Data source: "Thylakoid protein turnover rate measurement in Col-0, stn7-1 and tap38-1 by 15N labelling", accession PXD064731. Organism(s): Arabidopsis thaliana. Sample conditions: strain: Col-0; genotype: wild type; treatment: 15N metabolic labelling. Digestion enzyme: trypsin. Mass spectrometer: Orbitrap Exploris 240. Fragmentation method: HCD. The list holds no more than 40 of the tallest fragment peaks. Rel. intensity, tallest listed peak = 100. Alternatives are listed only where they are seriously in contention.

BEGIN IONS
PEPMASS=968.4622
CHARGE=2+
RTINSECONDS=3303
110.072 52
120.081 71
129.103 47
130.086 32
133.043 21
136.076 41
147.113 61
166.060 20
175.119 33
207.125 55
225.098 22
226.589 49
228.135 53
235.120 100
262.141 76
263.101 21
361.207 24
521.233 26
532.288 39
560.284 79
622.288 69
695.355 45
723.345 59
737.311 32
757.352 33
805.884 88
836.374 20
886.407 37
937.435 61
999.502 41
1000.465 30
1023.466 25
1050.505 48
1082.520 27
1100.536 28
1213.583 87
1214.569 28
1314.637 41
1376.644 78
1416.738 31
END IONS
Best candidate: [Gln->pyro-Glu]-QTIPHYYLTVDTC[Carbamidomethyl]VDK (firm)
Mods: cyclisation to pyroglutamate on the N-terminus and carbamidomethylation on C13; Elemental formula: C87H130N20O28S; Calculated mass: 1934.9084 Da; Share of listed intensity explained: 79%; Backbone bonds with an ion: 13 of 15; Residues the ladder does not order: Q1-I3
Assigned peaks:
* 110.072 = immonium H
* 129.103 = y(1)-H2O
* 130.086 = y(1)-NH3
* 133.043 = immonium C(cam)
* 136.076 = immonium Y
* 147.113 = y(1)
* 207.125 = int(PH-CO)
* 235.120 = int(PH)
* 262.141 = y(2)
* 361.207 = y(3)
* 521.233 = y(4)
* 532.288 = a(5)
* 560.284 = b(5)
* 622.288 = y(5)
* 695.355 = a(6)
* 723.345 = b(6)
* 737.311 = y(6)
* 757.352 = y(12)(2+)
* 805.884 = y(13)(2+)
* 836.374 = y(7)
* 886.407 = b(7)
* 937.435 = y(8)
* 999.502 = b(8)
* 1050.505 = y(9)
* 1082.520 = b(9)-H2O
* 1100.536 = b(9)
* 1213.583 = y(10)
* 1314.637 = b(11)
* 1376.644 = y(11)